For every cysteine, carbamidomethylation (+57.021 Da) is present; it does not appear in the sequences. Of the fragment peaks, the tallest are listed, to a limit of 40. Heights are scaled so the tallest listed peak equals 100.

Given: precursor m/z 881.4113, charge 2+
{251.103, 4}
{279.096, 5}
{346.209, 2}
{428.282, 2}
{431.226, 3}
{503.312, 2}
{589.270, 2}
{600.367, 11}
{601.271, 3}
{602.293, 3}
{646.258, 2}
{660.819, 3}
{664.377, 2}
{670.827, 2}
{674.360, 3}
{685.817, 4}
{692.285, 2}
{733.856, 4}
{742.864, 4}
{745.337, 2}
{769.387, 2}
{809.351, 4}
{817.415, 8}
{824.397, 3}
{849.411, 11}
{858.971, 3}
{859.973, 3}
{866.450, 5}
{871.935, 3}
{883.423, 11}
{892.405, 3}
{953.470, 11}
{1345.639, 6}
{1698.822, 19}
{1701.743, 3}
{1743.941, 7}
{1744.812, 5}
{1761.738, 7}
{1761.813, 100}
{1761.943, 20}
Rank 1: DYIGGM[Oxidation]GVSSDRFDVK (highly likely, 90%)
Modified residues: oxidation on M6
Monoisotopic mass: 1760.8039 Da
Explained intensity: 51%
Bond coverage: 5 of 15
Ions assigned:
y5 664.38
y7 866.45
y8 953.47
y13^2 685.82
b2 279.10
b8 809.35
y7-NH3 849.41
y14-NH3^2 733.86
a2 251.10
prec 1761.81

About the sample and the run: This one is from Schizosaccharomyces pombe 927. The sample: material: mitochondria; extract: anti-cMyc immunoprecipitate. The protease here was trypsin. The spectra were recorded on timsTOF Pro.